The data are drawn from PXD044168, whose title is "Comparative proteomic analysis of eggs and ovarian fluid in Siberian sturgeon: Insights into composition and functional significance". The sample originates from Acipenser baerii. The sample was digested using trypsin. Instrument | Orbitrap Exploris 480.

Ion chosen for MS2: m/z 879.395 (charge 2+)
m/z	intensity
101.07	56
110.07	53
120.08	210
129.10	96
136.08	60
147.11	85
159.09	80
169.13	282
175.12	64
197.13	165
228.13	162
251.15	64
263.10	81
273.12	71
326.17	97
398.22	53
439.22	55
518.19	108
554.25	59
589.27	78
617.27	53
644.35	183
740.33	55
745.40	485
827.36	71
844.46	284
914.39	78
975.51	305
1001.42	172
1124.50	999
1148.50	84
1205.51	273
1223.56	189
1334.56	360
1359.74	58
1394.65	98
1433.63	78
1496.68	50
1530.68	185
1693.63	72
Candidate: FDTGNVC[+45.9877]MVTGGANLGR
Probability: 0.99
PTMs: methylthio (MMTS) blocking on C7
Molecular formula: C71H116N22O24S3
Calculated mass: 1756.7695 Da
Cleavages seen: 9 of 16
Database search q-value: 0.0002
Measured neutral mass: 1756.775 Da
Fragment matches:
101.07	56	?
110.07	53	?
120.08	210	imm F
129.10	96	?
136.08	60	?
147.11	85	?
159.09	80	?
169.13	282	?
175.12	64	y1
197.13	165	?
228.13	162	int(NL)
251.15	64	?
263.10	81	b2
273.12	71	int(TGN)
326.17	97	?
398.22	53	?
439.22	55	?
518.19	108	b5-NH3
554.25	59	y11-NH3^2
589.27	78	?
617.27	53	?
644.35	183	y7
740.33	55	?
745.40	485	y8
827.36	71	?
844.46	284	y9
914.39	78	?
975.51	305	y10
1001.42	172	?
1124.50	999	y11
1148.50	84	?
1205.51	273	?
1223.56	189	y12
1334.56	360	?
1359.74	58	?
1394.65	98	y14
1433.63	78	?
1496.68	50	?
1530.68	185	?
1693.63	72	?